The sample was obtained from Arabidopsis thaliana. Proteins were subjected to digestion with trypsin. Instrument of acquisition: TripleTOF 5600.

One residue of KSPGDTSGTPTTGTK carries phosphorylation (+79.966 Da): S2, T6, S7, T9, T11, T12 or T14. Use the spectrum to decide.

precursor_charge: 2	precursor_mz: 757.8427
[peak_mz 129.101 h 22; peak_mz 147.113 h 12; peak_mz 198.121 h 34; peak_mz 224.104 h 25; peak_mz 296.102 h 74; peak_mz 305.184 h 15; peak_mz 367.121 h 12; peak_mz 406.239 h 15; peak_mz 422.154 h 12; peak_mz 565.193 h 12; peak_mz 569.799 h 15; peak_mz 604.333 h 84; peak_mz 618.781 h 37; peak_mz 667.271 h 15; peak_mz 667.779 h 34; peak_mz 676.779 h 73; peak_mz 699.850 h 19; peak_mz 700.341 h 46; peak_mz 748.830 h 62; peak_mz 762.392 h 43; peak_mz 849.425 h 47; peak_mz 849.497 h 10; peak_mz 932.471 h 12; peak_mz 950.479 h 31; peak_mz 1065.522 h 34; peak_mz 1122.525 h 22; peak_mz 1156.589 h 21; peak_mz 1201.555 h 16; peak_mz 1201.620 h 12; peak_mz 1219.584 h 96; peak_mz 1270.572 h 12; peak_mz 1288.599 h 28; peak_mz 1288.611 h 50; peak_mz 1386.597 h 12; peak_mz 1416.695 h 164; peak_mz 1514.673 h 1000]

The site is S2, that is, KS(+79.97)PGDTSGTPTTGTK. Compatible with b2+ at 296.102, y11+ at 1065.522 and y13+ at 1219.584: S2. Not compatible: T6. The signal assigned to b2+ at 296.102, y9+ at 849.425 and y13+ at 1219.584 is compatible with S2 and not with S7. b2+ at 296.102, y9+ at 849.425 and y13+ at 1219.584: consistent with S2, not with T9.

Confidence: 0.99
Assigned peaks: 147.113 [y1+] | 305.184 [y3+] | 604.333 [y6+] | 762.392 [y8+] | 849.425 [y9+] | 950.479 [y10+] | 1065.522 [y11+] | 1122.525 [y12+] | 1219.584 [y13+] | 1386.597 [y14+] | 296.102 [b2+] | 565.193 [b5+] | 129.101 [y1-H2O+] | 932.471 [y10-H2O+] | 1201.555 [y13-H2O+] | 1288.599 [y14-H3PO4+] | 198.121 [b2-H3PO4+] | 1270.572 [b14-H3PO4+] | 748.830 [precursor-H2O++] | 1514.673 [precursor+]